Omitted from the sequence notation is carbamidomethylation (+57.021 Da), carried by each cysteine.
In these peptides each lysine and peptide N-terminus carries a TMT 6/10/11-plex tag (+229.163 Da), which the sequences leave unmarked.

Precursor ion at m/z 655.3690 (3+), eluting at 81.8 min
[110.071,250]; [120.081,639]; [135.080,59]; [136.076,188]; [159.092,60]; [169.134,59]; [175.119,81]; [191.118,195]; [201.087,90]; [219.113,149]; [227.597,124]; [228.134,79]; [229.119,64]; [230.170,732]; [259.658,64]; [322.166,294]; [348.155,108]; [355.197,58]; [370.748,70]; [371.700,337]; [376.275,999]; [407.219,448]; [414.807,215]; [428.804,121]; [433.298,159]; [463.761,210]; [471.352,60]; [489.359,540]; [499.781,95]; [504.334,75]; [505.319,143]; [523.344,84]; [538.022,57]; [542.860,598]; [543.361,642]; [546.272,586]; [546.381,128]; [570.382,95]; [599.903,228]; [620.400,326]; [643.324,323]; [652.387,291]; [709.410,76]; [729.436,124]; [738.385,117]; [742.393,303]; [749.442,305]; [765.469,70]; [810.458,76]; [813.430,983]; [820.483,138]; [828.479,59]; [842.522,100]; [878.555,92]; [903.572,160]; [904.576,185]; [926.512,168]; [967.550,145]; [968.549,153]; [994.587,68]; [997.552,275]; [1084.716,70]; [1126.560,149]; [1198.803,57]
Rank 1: SNDPVALAFAEMLK (prob. 0.99)
Chemical formula: C83[13C]8H148N18[15N]2O25S
Error: -0.1 ppm
Cleavages seen: 11 of 13
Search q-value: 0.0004
From protein: Tropomodulin-2 (Tmod2, Q9JKK7)
Location: 238-251
Species: Mus musculus
Order not shown by the fragments: S1-D3
Fragment matches:
| m/z | ion |
|---|---|
| 120.08 | immonium F |
| 191.12 | internal AF-CO |
| 201.09 | internal AE |
| 219.11 | internal AF |
| 230.17 | cleaved tag |
| 348.16 | internal FAE |
| 376.28 | y1+ |
| 471.35 | y2-H2O+ |
| 489.36 | y2+ |
| 546.27 | b3+ |
| 620.40 | y3+ |
| 643.32 | b4+ |
| 652.39 | y10-H2O++ |
| 742.39 | b5+ |
| 749.44 | y4+ |
| 813.43 | b6+ |
| 820.48 | y5+ |
| 926.51 | b7+ |
| 967.55 | y6+ |
| 968.55 | y6+ isotope |
| 997.55 | b8+ |

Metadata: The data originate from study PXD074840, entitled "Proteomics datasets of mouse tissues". Derived from Mus musculus. Sample details: strain: C57BL/6N; sex: male and female mixed in TMT set. The protease used was trypsin. Recorded with HCD fragmentation (instrument: Orbitrap Exploris 240).